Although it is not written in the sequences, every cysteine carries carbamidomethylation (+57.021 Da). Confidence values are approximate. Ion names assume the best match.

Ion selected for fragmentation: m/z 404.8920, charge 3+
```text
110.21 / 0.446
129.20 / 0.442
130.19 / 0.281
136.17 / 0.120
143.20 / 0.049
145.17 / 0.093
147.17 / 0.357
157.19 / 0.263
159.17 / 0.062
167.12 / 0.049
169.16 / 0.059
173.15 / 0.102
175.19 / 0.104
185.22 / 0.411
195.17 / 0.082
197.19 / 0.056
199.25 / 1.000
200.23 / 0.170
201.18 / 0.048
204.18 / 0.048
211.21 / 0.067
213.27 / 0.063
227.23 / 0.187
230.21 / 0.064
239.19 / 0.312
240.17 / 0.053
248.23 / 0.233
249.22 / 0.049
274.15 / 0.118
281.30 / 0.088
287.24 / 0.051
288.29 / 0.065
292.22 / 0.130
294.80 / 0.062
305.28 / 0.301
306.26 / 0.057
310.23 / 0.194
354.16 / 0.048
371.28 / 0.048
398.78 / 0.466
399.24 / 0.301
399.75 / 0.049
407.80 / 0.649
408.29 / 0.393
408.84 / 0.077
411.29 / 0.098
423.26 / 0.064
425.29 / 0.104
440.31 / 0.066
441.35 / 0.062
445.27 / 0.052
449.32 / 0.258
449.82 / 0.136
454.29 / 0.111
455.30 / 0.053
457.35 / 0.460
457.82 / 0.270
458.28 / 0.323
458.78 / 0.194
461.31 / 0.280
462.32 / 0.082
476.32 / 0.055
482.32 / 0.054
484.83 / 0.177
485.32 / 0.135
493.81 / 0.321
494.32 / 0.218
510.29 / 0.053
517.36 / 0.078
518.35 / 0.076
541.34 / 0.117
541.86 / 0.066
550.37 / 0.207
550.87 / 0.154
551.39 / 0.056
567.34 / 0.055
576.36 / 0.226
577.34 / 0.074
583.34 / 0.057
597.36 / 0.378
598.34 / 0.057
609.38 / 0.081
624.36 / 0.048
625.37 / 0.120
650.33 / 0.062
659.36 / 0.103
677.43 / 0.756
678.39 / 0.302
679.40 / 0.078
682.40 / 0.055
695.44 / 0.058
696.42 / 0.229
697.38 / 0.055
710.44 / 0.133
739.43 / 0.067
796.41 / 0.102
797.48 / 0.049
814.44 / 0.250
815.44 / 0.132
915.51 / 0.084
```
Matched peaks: 110.21: imm H; 129.20: y1-H2O; 147.17: y1; 199.25: a2; 227.23: b2; 230.21: y2-H2O; 248.23: y2; 287.24: y3-H2O; 305.28: y3; 310.23: b6-H2O 2+; 407.80: y8 2+; 449.32: y9-H2O 2+; 461.31: y5; 462.32: y5 isotope; 484.83: y10-H2O 2+; 493.81: y10 2+; 541.34: y11-H2O 2+; 550.37: y11 2+; 576.36: y6; 577.34: y6 isotope; 659.36: y7-H2O; 677.43: y7; 678.39: y7 isotope; 796.41: y8-H2O; 797.48: y8-H2O isotope; 814.44: y8; 815.44: y8 isotope; 915.51: y9
Hits:
  LLATHTDGVGTK (very strong)
Monoisotopic mass: 1211.6510 Da | Precursor mass error: +2.6 ppm | Share of listed intensity explained: 46% | Protein match: Phosphoribosylformylglycinamidine cyclo-ligase (purM, A9A265) | Order taken from the database: G8-V9

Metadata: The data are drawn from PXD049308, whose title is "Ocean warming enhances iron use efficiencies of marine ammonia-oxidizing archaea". The specimen is from Nitrosopumilus maritimus SCM1. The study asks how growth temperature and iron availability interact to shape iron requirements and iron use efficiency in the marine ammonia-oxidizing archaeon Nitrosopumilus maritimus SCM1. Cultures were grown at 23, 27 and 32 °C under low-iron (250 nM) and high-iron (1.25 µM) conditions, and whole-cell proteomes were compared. Proteins were proteolysed with trypsin. Spectrometer: Orbitrap Fusion. Fragments were measured at unit resolution, so match them within 0.5 m/z.